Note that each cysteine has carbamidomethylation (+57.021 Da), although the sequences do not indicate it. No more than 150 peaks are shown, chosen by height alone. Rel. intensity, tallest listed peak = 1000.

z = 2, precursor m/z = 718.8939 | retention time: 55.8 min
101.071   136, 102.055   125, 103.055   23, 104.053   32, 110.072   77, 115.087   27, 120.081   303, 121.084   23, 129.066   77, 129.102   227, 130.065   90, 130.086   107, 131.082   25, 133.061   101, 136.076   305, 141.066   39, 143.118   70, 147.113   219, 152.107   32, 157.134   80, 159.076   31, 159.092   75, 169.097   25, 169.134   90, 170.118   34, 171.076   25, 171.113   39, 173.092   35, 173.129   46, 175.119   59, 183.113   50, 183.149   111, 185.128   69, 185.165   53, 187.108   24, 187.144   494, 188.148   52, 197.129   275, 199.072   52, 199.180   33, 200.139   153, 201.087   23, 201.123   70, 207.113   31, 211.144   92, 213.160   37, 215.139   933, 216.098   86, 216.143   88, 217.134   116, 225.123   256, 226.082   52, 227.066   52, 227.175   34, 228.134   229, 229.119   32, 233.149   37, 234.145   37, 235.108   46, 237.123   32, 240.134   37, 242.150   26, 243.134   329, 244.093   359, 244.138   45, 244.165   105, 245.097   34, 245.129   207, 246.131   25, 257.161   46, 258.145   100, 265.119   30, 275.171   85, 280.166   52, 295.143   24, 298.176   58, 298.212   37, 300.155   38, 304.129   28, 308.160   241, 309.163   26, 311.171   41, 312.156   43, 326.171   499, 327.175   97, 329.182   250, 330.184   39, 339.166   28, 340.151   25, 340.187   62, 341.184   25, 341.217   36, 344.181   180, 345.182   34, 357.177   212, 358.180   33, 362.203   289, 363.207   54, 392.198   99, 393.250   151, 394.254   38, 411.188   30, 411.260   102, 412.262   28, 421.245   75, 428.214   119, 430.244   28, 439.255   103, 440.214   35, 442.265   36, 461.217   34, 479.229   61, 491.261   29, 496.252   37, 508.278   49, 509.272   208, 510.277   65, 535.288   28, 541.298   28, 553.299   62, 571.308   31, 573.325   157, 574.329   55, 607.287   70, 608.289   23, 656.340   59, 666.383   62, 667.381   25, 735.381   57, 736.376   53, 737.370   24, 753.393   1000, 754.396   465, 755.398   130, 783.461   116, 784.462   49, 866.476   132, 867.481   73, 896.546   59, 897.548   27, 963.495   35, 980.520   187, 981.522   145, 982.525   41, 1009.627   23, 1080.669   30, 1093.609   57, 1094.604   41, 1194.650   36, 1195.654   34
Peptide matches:
  ELTINIPFFSQK 99%
PTMs: none; Formula: C68H105N15O19; Calculated monoisotopic mass: 1435.7711 Da; Precursor error: +1.5 ppm; Share of listed intensity explained: 61%; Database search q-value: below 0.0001; Source protein: ABC transporter, ATP-binding protein (VSAL_I0427, B6ELP9); Position in protein: 18-29; Taxon: Aliivibrio salmonicida; Order taken from the database: E1-L2
What each peak is: 101.071: Q immonium, 102.055: a1, 120.081: F immonium, 121.084: F immonium 13C, 129.102: y1-H2O, 130.086: y1-NH3, 147.113: y1, 183.149: int(IP-CO), 200.139: int(IN-CO), 207.113: int(FS-CO), 211.144: int(IP), 215.139: a2, 216.098: int(SQ), 216.143: a2 13C, 217.134: int(PF-CO), 225.123: b2-H2O, 228.134: int(IN), 235.108: int(FS), 243.134: b2, 244.138: b2 13C, 245.129: int(PF), 246.131: int(PF) 13C, 257.161: y2-H2O, 258.145: y2-NH3, 275.171: y2, 295.143: int(FF), 311.171: int(TIN-H2O), 326.171: b3-H2O, 327.175: b3-H2O 13C, 329.182: int(TIN), 330.184: int(TIN) 13C, 341.217: int(INI), 344.181: b3, 345.182: b3 13C, 362.203: y3, 363.207: y3 13C, 392.198: int(PFF), 439.255: b4-H2O, 442.265: int(LTIN), 479.229: int(PFFS), 491.261: y4-H2O, 509.272: y4, 510.277: y4 13C, 553.299: b5-H2O, 571.308: b5, 607.287: int(PFFSQ), 608.289: int(PFFSQ) 13C, 656.340: y5, 666.383: b6-H2O, 667.381: b6-H2O 13C, 735.381: y6-H2O, 753.393: y6, 754.396: y6 13C, 755.398: y6 13C2, 866.476: y7, 867.481: y7 13C, 963.495: y8-NH3, 980.520: y8, 981.522: y8 13C, 982.525: y8 13C2, 1093.609: y9, 1094.604: y9 13C, 1194.650: y10, 1195.654: y10 13C
Likely co-fragmented peptide: DQLAILPLPIESK, 2+, precursor 718.92. Ions: 234.145: y2, 244.093: b2, 357.177: b3, 428.214: b4, 541.298: b5, 573.325: y5, 783.461: y7, 896.546: y8, 1009.627: y9, 1080.669: y10

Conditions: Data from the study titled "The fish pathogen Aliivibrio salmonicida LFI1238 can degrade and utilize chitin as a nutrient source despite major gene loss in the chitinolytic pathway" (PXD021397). Sample origin: Aliivibrio salmonicida LFI1238. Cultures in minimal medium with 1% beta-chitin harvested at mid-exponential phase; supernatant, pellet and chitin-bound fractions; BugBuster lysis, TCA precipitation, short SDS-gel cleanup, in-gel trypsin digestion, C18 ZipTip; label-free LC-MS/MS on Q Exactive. The sample: strain: LFI1238; medium: minimal medium with 1% beta-chitin as sole carbon source; time: mid-exponential phase. Protein cleavage by trypsin. These are HCD spectra acquired on Q Exactive.